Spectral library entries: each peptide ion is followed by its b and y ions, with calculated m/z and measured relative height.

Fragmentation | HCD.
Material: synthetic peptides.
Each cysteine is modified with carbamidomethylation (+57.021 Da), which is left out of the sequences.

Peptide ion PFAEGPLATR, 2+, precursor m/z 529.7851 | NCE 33
{175.12, 14.3%} y1
{245.13, 36.5%} b2
{276.17, 2.0%} y2
{316.17, 17.1%} b3
{347.20, 3.3%} y3
{445.21, 5.3%} b4
{460.29, 0.8%} y4
{481.26, 0.5%} y9++
{502.23, 1.1%} b5
{557.34, 14.4%} y5
{614.36, 51.0%} y6
{743.40, 34.8%} y7
{814.44, 100.0%} y8
{884.45, 4.8%} b9
{961.51, 58.7%} y9

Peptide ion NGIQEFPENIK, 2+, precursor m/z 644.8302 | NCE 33
{147.11, 14.5%} y1
{172.07, 3.4%} b2
{260.20, 6.8%} y2
{285.16, 2.3%} b3
{300.67, 12.2%} y5++
{374.21, 5.2%} y6++
{374.24, 15.8%} y3
{503.28, 5.2%} y4
{600.34, 100.0%} y5
{747.40, 54.2%} y6
{876.45, 38.0%} y7
{1004.50, 24.1%} y8

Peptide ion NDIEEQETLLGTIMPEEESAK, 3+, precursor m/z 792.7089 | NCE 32
{147.11, 6.9%} y1
{218.15, 3.2%} y2
{230.08, 28.4%} b2
{305.18, 11.9%} y3
{343.16, 25.4%} b3
{395.18, 17.5%} y7++
{434.22, 13.3%} y4
{460.71, 11.0%} y8++
{472.20, 6.8%} b4
{563.27, 10.3%} y5
{601.25, 4.9%} b5
{692.31, 13.2%} y6
{729.30, 2.6%} b6
{789.36, 100.0%} y7
{858.35, 10.0%} b7
{920.40, 55.2%} y8
{959.40, 9.0%} b8
{1033.49, 14.4%} y9
{1072.48, 5.1%} b9
{1131.54, 0.7%} y20++
{1134.53, 4.1%} y10
{1185.56, 2.2%} b10
{1191.56, 18.0%} y11
{1304.64, 1.9%} y12
{1518.77, 2.0%} y14

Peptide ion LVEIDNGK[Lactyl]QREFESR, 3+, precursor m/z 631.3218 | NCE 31
{175.12, 29.4%} y1
{213.16, 46.9%} b2
{262.15, 46.8%} y2
{342.20, 11.2%} b3
{391.19, 0.6%} y3
{412.21, 1.0%} y6++
{471.25, 1.7%} b8++
{476.24, 3.6%} y7++
{538.26, 5.2%} y4
{570.31, 0.9%} b5
{604.80, 9.8%} y9++
{661.83, 43.9%} y10++
{667.30, 3.7%} y5
{719.34, 36.9%} y11++
{775.88, 41.9%} y12++
{840.40, 100.0%} y13++
{889.94, 18.2%} y14++
{941.49, 7.6%} b8
{951.46, 0.4%} y7
{1151.58, 0.2%} y8

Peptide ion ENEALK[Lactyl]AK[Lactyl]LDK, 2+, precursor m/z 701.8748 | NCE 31
{147.11, 47.5%} y1
{244.09, 49.2%} b2
{262.14, 41.1%} y2
{373.14, 22.9%} b3
{375.22, 30.7%} y3
{423.75, 10.1%} y6++
{444.17, 22.6%} b4
{480.29, 13.4%} y7++
{514.77, 10.5%} b8++
{557.26, 4.2%} b5
{575.34, 46.9%} y4
{628.82, 5.4%} b10++
{646.38, 83.6%} y5
{757.37, 2.5%} b6
{846.49, 100.0%} y6
{959.58, 75.5%} y7
{1028.53, 25.0%} b8
{1030.61, 45.5%} y8
{1159.66, 21.8%} y9

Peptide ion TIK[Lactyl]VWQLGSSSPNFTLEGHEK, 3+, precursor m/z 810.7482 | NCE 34
{147.11, 18.4%} y1
{207.11, 1.1%} y3++
{215.14, 19.7%} b2
{276.16, 7.0%} y2
{350.71, 4.1%} b5++
{413.21, 12.0%} y3
{414.73, 5.3%} b6++
{415.26, 100.0%} b3
{470.24, 43.4%} y4
{471.28, 1.9%} b7++
{499.79, 2.5%} b8++
{514.32, 30.5%} b4
{537.76, 1.7%} y9++
{543.30, 1.3%} b9++
{586.29, 32.7%} y10++
{599.28, 31.6%} y5
{629.81, 6.1%} y11++
{673.32, 1.3%} y12++
{700.40, 10.9%} b5
{712.36, 33.9%} y6
{801.89, 4.5%} y15++
{813.41, 44.8%} y7
{828.46, 10.6%} b6
{941.55, 6.1%} b7
{958.96, 4.2%} y17++
{960.48, 32.8%} y8
{1008.49, 1.9%} y18++
{1074.52, 23.5%} y9
{1171.57, 95.3%} y10
{1258.61, 26.0%} y11
{1345.64, 18.7%} y12
{1432.67, 11.2%} y13
{1489.69, 42.0%} y14
{1602.78, 21.8%} y15
{1730.83, 2.0%} y16

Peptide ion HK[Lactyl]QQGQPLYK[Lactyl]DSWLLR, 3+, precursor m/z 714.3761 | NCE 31
{175.12, 48.8%} y1
{233.62, 2.0%} b3++
{288.20, 14.8%} y2
{294.19, 4.0%} y4++
{297.65, 11.8%} b4++
{326.16, 72.2%} b5++
{338.18, 23.5%} b2
{390.19, 30.8%} b6++
{401.29, 9.8%} y3
{495.27, 30.8%} y7++
{576.81, 11.1%} y8++
{587.37, 7.4%} y4
{594.30, 25.2%} b4
{633.35, 2.0%} y9++
{651.32, 35.2%} b5
{674.40, 31.0%} y5
{676.85, 11.4%} b10++
{681.87, 33.1%} y10++
{745.90, 7.7%} y11++
{779.38, 100.0%} b6
{789.43, 39.3%} y6
{838.44, 6.5%} y13++
{989.54, 44.9%} y7
{1152.60, 51.7%} y8
{1265.69, 1.0%} y9
{1362.74, 23.5%} y10
{1490.80, 1.0%} y11

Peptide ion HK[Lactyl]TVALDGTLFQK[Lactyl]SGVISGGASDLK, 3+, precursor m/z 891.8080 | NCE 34
{147.11, 22.7%} y1
{260.20, 29.8%} y2
{305.17, 5.3%} b5++
{338.18, 41.2%} b2
{375.22, 11.4%} y3
{439.23, 11.9%} b3
{462.26, 21.2%} y4
{533.29, 21.1%} y5
{538.30, 12.1%} b4
{545.79, 17.1%} y12++
{590.31, 9.1%} y6
{609.34, 33.4%} b5
{628.34, 9.6%} b11++
{647.34, 41.6%} y7
{722.42, 39.7%} b6
{734.37, 87.6%} y8
{792.43, 14.4%} b13++
{837.45, 31.8%} b7
{847.45, 74.3%} y9
{894.47, 17.1%} b8
{946.52, 53.2%} y10
{995.52, 43.7%} b9
{1003.54, 62.2%} y11
{1090.57, 100.0%} y12
{1108.60, 39.7%} b10
{1255.67, 33.1%} b11
{1290.69, 34.6%} y13
{1383.73, 25.6%} b12
{1418.75, 11.8%} y14

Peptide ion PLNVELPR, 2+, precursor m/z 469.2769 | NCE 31
{175.12, 56.3%} y1
{211.14, 40.4%} b2
{272.17, 14.5%} y2
{325.19, 27.0%} b3
{385.26, 17.5%} y3
{420.75, 1.6%} y7++
{514.30, 32.0%} y4
{553.30, 3.2%} b5
{613.37, 28.3%} y5
{727.41, 100.0%} y6
{840.49, 40.7%} y7

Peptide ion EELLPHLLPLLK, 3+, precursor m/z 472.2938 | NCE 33
{147.11, 40.2%} y1
{259.09, 5.4%} b2
{260.20, 20.1%} y2
{373.28, 3.0%} y3
{417.28, 100.0%} y7++
{465.81, 79.7%} y8++
{470.33, 62.0%} y4
{522.35, 4.9%} y9++
{583.42, 23.7%} y5
{643.42, 5.8%} y11++
{696.50, 41.0%} y6
{832.46, 3.0%} b7
{833.56, 15.7%} y7
{930.61, 14.9%} y8

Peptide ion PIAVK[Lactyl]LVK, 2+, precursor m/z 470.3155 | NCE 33
{147.11, 26.6%} y1
{211.14, 29.2%} b2
{246.18, 7.5%} y2
{282.18, 14.1%} b3
{291.19, 5.7%} b5++
{359.27, 20.4%} y3
{381.25, 5.2%} b4
{559.38, 16.9%} y4
{581.37, 8.9%} b5
{658.45, 16.1%} y5
{694.45, 5.5%} b6
{729.49, 100.0%} y6
{842.57, 37.9%} y7

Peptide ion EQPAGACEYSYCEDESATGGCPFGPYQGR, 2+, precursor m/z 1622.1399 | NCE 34
{175.12, 17.1%} y1
{232.14, 21.9%} y2
{620.32, 45.1%} y5
{677.34, 60.0%} y6
{921.46, 100.0%} y8
{1138.51, 17.2%} y10
{1195.53, 39.0%} y11
{1296.58, 27.1%} y12
{1454.65, 19.6%} y14

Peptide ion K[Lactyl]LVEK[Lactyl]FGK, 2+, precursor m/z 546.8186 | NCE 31
{147.11, 26.7%} y1
{204.13, 16.9%} y2
{314.21, 28.8%} b2
{351.20, 23.6%} y3
{390.22, 1.1%} y6++
{413.28, 15.8%} b3
{446.76, 1.0%} y7++
{542.32, 3.5%} b4
{551.32, 19.2%} y4
{680.36, 34.5%} y5
{742.43, 1.6%} b5
{779.43, 100.0%} y6
{889.50, 0.6%} b6
{892.51, 28.1%} y7
{946.52, 0.3%} b7